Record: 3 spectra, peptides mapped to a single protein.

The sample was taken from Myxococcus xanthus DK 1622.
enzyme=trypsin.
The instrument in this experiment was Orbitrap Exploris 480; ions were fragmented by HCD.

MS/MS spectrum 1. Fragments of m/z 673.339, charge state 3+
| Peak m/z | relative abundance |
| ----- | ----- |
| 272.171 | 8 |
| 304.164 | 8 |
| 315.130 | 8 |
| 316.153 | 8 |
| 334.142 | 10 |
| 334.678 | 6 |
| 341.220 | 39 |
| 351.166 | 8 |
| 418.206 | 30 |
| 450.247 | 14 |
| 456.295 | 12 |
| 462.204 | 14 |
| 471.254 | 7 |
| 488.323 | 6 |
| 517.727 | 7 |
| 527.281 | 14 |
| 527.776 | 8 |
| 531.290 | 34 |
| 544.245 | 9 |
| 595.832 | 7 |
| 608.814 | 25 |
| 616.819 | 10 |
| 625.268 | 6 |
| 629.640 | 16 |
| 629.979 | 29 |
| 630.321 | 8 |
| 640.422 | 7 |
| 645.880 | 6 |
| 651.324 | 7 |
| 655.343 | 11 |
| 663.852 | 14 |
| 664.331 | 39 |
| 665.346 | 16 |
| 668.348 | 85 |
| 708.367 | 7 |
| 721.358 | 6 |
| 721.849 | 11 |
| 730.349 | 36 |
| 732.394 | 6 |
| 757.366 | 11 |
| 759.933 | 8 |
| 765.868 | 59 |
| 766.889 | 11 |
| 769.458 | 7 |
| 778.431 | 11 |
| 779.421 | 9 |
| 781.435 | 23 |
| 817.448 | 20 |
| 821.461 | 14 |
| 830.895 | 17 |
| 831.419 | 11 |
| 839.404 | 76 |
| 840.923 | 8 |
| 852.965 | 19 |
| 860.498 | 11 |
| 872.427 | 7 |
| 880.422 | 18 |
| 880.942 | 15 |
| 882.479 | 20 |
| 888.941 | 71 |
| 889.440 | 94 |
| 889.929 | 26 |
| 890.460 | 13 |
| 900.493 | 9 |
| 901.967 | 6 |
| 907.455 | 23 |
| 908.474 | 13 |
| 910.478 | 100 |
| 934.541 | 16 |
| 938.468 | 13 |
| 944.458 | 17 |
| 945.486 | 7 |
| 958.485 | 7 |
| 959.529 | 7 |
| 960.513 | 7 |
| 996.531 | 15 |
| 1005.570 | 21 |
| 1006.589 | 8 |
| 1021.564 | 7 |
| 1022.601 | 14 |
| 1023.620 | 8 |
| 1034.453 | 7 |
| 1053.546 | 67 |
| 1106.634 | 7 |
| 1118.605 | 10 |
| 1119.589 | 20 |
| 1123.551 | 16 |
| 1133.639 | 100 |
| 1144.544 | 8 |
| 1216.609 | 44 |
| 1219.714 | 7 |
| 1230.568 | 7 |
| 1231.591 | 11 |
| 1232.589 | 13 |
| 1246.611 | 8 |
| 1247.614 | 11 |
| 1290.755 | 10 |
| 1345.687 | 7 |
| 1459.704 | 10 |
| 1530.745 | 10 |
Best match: IQVFADQYGNTIHLNER
Match probability: 99%
Ion assignments: 304.164 y2 | 418.206 y3 | 531.290 y4 | 668.348 y5 | 334.678 y5^2 | 781.435 y6 | 882.479 y7 | 996.531 y8 | 1053.546 y9 | 527.281 y9^2 | 1216.609 y10 | 608.814 y10^2 | 1459.704 y12 | 730.349 y12^2 | 1530.745 y13 | 765.868 y13^2 | 839.404 y14^2 | 888.941 y15^2 | 341.220 b3 | 651.324 y5-NH3 | 664.331 y11-NH3^2 | 721.358 y12-H2O^2 | 721.849 y12-NH3^2 | 757.366 y13-NH3^2 | 830.895 y14-NH3^2 | 880.422 y15-NH3^2 | 944.458 y16-NH3^2 | 471.254 b4-NH3 | 315.130 int(ADQ) | 334.142 int(FAD) | 889.440 y15^2 13C

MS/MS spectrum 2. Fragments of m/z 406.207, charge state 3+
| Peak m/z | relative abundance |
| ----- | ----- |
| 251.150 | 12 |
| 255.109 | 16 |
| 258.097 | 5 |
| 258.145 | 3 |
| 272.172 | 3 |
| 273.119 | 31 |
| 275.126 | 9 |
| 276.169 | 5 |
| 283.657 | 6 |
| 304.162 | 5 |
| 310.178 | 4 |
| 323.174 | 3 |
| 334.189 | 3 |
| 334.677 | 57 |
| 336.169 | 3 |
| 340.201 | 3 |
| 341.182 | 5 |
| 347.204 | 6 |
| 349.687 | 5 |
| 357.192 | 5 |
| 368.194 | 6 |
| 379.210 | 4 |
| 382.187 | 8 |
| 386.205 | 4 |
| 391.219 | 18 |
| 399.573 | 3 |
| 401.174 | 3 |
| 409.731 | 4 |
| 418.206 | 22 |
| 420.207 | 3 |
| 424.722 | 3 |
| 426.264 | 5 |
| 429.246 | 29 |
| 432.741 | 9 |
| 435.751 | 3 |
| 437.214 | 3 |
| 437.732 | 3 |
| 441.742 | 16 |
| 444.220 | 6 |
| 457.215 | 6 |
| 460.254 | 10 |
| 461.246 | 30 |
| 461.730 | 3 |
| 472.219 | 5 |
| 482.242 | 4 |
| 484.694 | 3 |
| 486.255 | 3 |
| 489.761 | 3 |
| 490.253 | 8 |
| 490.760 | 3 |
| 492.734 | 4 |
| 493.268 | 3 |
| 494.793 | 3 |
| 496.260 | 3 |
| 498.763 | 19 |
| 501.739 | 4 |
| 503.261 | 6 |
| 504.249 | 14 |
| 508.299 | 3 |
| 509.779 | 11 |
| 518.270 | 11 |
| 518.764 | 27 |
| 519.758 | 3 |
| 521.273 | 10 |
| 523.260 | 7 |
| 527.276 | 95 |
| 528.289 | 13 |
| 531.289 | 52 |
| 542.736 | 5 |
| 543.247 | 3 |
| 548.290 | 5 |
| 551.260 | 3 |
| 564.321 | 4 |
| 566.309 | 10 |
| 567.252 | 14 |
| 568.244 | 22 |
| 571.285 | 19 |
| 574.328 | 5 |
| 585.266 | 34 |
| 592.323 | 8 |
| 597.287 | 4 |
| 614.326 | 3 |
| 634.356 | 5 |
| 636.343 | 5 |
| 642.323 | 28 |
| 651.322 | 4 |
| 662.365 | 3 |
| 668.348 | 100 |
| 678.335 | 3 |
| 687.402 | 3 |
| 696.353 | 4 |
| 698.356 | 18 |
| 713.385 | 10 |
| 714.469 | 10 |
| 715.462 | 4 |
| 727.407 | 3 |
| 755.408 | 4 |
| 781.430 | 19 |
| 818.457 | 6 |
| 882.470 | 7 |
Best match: YGNTIHLNER
Match probability: 99%
Ion assignments: 304.162 y2 | 418.206 y3 | 531.289 y4 | 668.348 y5 | 334.677 y5^2 | 781.430 y6 | 391.219 y6^2 | 882.470 y7 | 441.742 y7^2 | 498.763 y8^2 | 527.276 y9^2 | 401.174 y3-NH3 | 651.322 y5-NH3 | 432.741 y7-H2O^2 | 489.761 y8-H2O^2 | 490.253 y8-NH3^2 | 518.270 y9-H2O^2 | 518.764 y9-NH3^2 | 251.150 int(IH) | 255.109 int(GNT-H2O) | 273.119 int(GNT) | 386.205 int(GNTI)

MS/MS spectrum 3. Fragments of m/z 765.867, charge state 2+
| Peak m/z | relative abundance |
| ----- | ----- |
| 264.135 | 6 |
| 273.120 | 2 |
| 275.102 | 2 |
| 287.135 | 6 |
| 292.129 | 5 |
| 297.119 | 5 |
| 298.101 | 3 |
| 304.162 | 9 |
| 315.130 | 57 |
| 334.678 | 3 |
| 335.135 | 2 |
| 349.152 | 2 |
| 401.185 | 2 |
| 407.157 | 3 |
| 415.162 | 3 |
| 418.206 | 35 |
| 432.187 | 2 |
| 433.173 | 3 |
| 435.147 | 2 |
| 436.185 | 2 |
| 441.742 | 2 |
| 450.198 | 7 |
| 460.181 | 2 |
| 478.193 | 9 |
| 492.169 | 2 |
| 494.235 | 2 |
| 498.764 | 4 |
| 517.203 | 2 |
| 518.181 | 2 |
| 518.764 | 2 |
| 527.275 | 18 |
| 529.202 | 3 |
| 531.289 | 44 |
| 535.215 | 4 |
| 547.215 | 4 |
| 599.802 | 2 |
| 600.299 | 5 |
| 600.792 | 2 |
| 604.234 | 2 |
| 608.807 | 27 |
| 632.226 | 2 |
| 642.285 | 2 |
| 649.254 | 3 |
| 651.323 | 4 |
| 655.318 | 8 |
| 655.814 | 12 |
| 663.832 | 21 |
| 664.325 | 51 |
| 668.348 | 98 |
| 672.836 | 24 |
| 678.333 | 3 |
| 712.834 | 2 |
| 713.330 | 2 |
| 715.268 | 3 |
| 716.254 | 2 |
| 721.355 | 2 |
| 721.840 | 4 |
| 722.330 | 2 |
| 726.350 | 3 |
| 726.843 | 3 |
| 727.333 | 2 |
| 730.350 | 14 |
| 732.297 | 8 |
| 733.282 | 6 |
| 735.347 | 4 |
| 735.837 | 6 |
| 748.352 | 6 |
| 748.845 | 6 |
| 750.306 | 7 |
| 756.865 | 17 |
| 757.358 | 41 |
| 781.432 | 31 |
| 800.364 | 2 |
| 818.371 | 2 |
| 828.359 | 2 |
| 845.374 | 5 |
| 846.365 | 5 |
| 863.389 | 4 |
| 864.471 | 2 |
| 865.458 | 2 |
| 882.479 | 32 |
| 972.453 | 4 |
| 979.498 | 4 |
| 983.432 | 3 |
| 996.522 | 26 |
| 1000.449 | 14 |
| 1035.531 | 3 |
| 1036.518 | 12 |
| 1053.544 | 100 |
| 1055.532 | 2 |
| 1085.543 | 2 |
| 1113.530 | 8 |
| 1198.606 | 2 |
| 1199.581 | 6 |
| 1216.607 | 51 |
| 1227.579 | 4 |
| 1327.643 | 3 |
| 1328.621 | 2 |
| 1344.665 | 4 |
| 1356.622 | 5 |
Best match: ADQYGNTIHLNER
Match probability: 99%
Ion assignments: 304.162 y2 | 418.206 y3 | 531.289 y4 | 668.348 y5 | 781.432 y6 | 882.479 y7 | 441.742 y7^2 | 996.522 y8 | 498.764 y8^2 | 1053.544 y9 | 527.275 y9^2 | 1216.607 y10 | 608.807 y10^2 | 1344.665 y11 | 672.836 y11^2 | 730.350 y12^2 | 315.130 b3 | 478.193 b4 | 535.215 b5 | 649.254 b6 | 750.306 b7 | 863.389 b8 | 1000.449 b9 | 1113.530 b10 | 1227.579 b11 | 1356.622 b12 | 651.323 y5-NH3 | 864.471 y7-H2O | 865.458 y7-NH3 | 979.498 y8-NH3 | 1035.531 y9-H2O | 1036.518 y9-NH3 | 518.764 y9-NH3^2 | 1198.606 y10-H2O | 1199.581 y10-NH3 | 599.802 y10-H2O^2 | 600.299 y10-NH3^2 | 1327.643 y11-NH3 | 663.832 y11-H2O^2 | 664.325 y11-NH3^2 | 721.840 y12-NH3^2 | 297.119 b3-H2O | 298.101 b3-NH3 | 460.181 b4-H2O | 517.203 b5-H2O | 632.226 b6-NH3 | 732.297 b7-H2O | 733.282 b7-NH3 | 845.374 b8-H2O | 846.365 b8-NH3 | 287.135 a3 | 450.198 a4 | 972.453 a9 | 1085.543 a10 | 1328.621 a12 | 756.865 p-H2O^2 | 757.358 p-NH3^2 | 264.135 int(QY-CO) | 273.120 int(GNT) | 292.129 int(QY) | 335.135 int(YGN) | 349.152 int(QYG) | 407.157 int(DQY) | 436.185 int(YGNT) | 494.235 int(HLNE)

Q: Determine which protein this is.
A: Propionyl-CoA carboxylase, alpha subunit (pccA, Q1DDA2).

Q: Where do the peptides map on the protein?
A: IQVFADQYGNTIHLNER (213-229), ADQYGNTIHLNER (217-229), YGNTIHLNER (220-229).

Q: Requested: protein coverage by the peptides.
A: The sequence coverage is 17 of 505 residues, equal to 3%.